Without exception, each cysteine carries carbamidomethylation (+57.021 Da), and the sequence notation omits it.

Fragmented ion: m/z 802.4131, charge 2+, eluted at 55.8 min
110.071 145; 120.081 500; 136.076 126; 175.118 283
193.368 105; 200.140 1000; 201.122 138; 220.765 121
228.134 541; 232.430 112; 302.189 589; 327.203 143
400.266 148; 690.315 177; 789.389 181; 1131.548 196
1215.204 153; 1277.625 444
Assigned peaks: Imm-F = 120.081 | y1 = 175.118 | a2 = 200.140 | b2 = 228.134 | b3 = 327.203 | y6 = 690.315 | y7 = 789.389 | y12 = 1277.625
First choice: NIVFGANVVNAENSR
Probability: 90%
Chemical formula: C68H110N22O23 | Theoretical neutral mass: 1602.8114 Da | Error: +0.1 ppm | Explained intensity: 64% | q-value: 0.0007 | Observed mass: 1602.812 Da | Residues whose order the peaks leave open: N1-I2, F4-V8, N10-S14

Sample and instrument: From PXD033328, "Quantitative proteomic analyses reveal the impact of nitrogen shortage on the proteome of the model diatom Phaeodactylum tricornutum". organism=Phaeodactylum tricornutum. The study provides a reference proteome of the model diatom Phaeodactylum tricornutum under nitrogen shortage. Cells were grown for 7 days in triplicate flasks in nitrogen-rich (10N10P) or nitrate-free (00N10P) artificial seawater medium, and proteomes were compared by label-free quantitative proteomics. Sample conditions: strain: Pt1 CCMP2561; material: cells; time: 7 days. The digesting enzyme was trypsin. Peptides were fragmented with HCD and the spectra were recorded on Q Exactive HF.